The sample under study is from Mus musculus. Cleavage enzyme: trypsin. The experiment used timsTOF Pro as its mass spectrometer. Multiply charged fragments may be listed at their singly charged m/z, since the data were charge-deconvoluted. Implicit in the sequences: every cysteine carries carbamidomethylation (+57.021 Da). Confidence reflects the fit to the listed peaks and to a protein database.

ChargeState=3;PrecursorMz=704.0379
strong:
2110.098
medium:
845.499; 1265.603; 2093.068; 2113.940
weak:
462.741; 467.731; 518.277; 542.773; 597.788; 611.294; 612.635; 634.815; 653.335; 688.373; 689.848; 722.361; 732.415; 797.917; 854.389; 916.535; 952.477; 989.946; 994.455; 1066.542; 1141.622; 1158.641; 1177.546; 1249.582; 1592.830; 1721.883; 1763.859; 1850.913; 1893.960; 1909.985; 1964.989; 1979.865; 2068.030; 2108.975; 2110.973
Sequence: TVQQHQMVNQALK(hib)EEIK
Conf.: good, 90%
Molecular formula: C90H152N26O30S | Calculated monoisotopic mass: 2109.0888 Da | Share of listed intensity explained: 64% | Cleavages seen: 9 of 16 | Precursor neutral mass: 2109.092 Da
Peaks accounted for: 467.73 = b8-18^2, 518.28 = y4, 597.79 = b10^2, 689.85 = b12^2, 722.36 = b6, 732.42 = y5, 845.50 = y6, 916.54 = y7, 952.48 = b8, 1141.62 = y9-17, 1158.64 = y9, 1177.55 = b10-17, 1265.60 = b11, 1592.83 = b13, 1721.88 = b14, 1850.91 = b15, 1909.99 = y15, 2110.10 = parent